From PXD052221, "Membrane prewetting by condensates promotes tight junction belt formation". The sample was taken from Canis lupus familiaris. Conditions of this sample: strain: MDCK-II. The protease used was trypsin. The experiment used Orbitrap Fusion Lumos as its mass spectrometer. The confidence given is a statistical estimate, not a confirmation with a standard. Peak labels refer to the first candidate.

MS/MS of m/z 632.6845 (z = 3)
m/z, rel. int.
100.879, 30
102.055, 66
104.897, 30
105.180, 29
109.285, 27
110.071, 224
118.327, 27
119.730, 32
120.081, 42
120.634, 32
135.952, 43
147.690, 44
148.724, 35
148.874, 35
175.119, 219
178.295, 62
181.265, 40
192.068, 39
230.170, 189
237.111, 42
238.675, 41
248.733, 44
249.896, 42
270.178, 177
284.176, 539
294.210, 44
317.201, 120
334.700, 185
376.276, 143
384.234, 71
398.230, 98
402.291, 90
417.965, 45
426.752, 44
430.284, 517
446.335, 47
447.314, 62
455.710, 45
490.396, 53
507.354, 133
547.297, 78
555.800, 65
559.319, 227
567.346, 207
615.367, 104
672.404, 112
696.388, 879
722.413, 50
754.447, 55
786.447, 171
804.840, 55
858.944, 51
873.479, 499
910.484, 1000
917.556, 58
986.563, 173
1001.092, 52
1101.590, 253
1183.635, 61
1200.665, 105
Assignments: 102.055 E immonium, 110.071 H immonium, 175.119 y1+, 230.170 whole tag, 284.176 b3++, 317.201 b1+, 398.230 b5++, 402.291 a2+, 430.284 b2+, 555.800 b8++, 559.319 y5+, 567.346 b3+, 672.404 y6+, 696.388 b4+, 786.447 y7+, 873.479 y8+, 910.484 b6+, 986.563 y9+, 1101.590 y10+, 1183.635 y11-NH3+, 1200.665 y11+
Putative IDs:
* (+229.16)-SIHEVDISNLEAALR (confident)
Molecular formula: C79[13C]4H139N22[15N]O27; Calculated mass: 1895.0315 Da; Error: +0.1 ppm; Explained intensity: 72%; Bond coverage: 11 of 14; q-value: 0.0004; Neutral mass: 1895.032 Da; Order not fixed by the main ion series: E11-L14